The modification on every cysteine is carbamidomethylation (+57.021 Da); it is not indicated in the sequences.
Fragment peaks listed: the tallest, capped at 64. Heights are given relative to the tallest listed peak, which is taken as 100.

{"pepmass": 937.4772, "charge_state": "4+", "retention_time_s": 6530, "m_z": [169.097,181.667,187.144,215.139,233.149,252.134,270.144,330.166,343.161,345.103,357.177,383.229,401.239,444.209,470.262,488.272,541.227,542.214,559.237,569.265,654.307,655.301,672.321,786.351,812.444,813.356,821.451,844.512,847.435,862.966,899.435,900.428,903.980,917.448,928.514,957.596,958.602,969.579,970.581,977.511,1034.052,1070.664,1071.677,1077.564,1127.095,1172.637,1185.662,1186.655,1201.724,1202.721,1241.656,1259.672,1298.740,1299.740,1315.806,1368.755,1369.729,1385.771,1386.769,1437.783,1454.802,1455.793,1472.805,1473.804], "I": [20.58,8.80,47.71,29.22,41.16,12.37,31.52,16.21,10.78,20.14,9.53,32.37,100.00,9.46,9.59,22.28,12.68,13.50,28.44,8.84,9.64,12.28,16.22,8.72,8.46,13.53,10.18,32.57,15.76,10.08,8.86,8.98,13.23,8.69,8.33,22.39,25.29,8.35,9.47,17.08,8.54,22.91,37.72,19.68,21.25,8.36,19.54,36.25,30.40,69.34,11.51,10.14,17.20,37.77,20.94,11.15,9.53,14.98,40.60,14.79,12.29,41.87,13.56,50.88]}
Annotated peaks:
- b5, 569.265
- b7, 813.356
- y16++, 847.435
- y17++, 903.980
- y18++, 977.511
- y19++, 1034.052
- y20++, 1077.564
- y21++, 1127.095
- y25++, 1369.729
Likeliest peptide: QPQSQPM[Oxidation]PVEEQVVSIFLGTGGHLDSVPVEDVRR 0.90
Modifications: oxidation on M7
Explained intensity: 10%
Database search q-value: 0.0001
Species: Mycobacterium tuberculosis

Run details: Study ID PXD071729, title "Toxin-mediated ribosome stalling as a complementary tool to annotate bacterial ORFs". Sample origin: Mycobacterium tuberculosis H37Rv. Proteolysis was carried out with trypsin. Note that the instrument was Orbitrap Eclipse.